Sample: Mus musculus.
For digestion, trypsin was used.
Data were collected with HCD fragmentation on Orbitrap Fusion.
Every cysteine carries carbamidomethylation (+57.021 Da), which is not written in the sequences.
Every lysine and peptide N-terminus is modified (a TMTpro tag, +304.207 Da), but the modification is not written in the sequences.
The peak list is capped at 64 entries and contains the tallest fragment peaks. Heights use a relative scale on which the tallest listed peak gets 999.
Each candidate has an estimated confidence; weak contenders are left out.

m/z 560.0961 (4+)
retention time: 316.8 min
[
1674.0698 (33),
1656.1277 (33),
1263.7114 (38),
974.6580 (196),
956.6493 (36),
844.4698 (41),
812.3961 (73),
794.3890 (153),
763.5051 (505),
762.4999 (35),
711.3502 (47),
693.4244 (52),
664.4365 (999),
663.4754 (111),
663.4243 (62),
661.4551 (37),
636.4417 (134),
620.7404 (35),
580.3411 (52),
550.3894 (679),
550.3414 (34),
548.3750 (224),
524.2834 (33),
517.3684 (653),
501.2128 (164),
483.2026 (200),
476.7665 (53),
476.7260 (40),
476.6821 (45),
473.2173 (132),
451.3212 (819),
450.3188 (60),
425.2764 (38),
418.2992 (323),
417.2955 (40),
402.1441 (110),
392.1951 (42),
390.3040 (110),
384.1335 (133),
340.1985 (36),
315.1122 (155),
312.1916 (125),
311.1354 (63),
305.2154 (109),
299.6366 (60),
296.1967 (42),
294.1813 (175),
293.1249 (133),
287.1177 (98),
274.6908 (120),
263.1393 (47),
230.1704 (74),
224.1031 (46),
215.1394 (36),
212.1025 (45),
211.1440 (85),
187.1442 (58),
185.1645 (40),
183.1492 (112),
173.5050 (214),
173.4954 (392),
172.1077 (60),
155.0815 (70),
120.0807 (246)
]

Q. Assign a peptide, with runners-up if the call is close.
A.
1. IVFVPGCSVPLTIVK | 99%

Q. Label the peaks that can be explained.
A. 451.32 [y1], 550.39 [y2], 663.48 [y3], 974.66 [y6], 418.30 [b1], 517.37 [b2], 664.44 [b3], 763.51 [b4], 1263.71 [b9], 956.65 [y6-H2O], 390.30 [a1], 636.44 [a3], 155.08 [internal PG], 183.15 [internal PL-CO], 187.14 [internal LT-CO], 211.14 [internal PL], 215.14 [internal LT], 294.18 [internal PLT-H2O], 312.19 [internal PLT], 315.11 [internal PGC], 402.14 [internal PGCS], 425.28 [internal PLTI], 501.21 [internal PGCSV], 120.08 [immonium F], 305.22 [tag ion]

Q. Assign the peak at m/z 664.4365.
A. m/z 664.4365 represents b3, namely the first 3 residues (IVF), charge 1+.

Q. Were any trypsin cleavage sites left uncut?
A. Missed sites: 0.

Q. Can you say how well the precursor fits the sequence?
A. That is an error of +1.7 ppm, since the calculated m/z is 560.0951.